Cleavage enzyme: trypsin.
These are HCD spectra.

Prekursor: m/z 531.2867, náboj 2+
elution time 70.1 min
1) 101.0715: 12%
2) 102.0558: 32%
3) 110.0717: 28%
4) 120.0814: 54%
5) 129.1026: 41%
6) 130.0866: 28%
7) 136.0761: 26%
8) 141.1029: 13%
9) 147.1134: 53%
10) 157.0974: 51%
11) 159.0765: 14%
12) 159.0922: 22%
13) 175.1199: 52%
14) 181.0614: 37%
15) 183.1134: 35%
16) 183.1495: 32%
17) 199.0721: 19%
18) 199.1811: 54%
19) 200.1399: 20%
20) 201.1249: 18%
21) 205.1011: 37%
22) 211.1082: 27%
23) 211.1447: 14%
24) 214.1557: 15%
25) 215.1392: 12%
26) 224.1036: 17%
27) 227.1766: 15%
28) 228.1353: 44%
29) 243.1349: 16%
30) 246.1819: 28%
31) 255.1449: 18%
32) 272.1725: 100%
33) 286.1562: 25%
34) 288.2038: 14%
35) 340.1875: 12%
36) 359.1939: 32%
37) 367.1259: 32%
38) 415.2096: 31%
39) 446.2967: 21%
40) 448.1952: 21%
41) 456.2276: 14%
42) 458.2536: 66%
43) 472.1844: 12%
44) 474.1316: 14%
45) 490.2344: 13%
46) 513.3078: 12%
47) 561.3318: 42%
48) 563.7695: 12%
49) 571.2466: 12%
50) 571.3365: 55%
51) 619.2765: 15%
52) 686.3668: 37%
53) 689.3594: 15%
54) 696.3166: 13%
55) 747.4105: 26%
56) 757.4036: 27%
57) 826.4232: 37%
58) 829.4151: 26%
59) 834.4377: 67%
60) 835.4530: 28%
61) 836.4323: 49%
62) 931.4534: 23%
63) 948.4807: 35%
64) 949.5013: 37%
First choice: LNSWDTVVK - 99%
PTMs: none
Monoisotopic mass: 1060.5553 Da
Cleavages seen: 7 of 8
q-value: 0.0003
Peak labels: y(1) 147.1134, y(2) 246.1819, y(4) 446.2967, y(5) 561.3318, y(6) 747.4105, y(7) 834.4377, y(8) 948.4807, b(2) 228.1353, y(1)-H2O 129.1026, y(1)-NH3 130.0866, y(4)-NH3^2 215.1392, y(8)-NH3 931.4534, b(2)-NH3 211.1082, a(2) 200.1399, imm W 159.0922